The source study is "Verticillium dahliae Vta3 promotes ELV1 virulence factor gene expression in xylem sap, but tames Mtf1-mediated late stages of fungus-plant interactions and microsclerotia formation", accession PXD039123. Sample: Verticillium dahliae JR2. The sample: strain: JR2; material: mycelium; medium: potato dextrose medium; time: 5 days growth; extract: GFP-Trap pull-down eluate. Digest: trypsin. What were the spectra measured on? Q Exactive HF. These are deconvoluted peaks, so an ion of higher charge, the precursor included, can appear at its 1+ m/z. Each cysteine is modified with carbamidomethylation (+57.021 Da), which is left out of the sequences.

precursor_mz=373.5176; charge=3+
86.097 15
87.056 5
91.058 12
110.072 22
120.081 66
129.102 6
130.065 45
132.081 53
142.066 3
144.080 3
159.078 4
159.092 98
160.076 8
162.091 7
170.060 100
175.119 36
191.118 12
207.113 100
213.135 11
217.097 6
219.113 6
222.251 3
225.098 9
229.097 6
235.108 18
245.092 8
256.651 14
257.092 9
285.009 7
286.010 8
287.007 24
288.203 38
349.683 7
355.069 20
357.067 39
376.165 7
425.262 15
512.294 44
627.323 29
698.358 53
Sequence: WSFADSHIR
P(correct): 0.99
PTMs: none; Formula: C51H71N15O14; Theoretical neutral mass: 1117.5305 Da; Precursor mass error: +0.4 ppm; Bond coverage: 6 of 8; From protein: Cupin type-1 domain-containing protein (BJF96_g6168, A0A2J8DTG0); Location: 110-118
Peak assignments: [(86.097, "immonium L/I"), (110.072, "immonium H"), (120.081, "immonium F"), (159.092, "immonium W"), (175.119, "y1"), (191.118, "internal FA-CO"), (207.113, "internal SF-CO"), (213.135, "y3++"), (217.097, "internal SF-H2O"), (219.113, "internal FA"), (225.098, "internal SH"), (235.108, "internal SF"), (256.651, "y4++"), (288.203, "y2"), (349.683, "y6++"), (425.262, "y3"), (512.294, "y4"), (627.323, "y5"), (698.358, "y6")]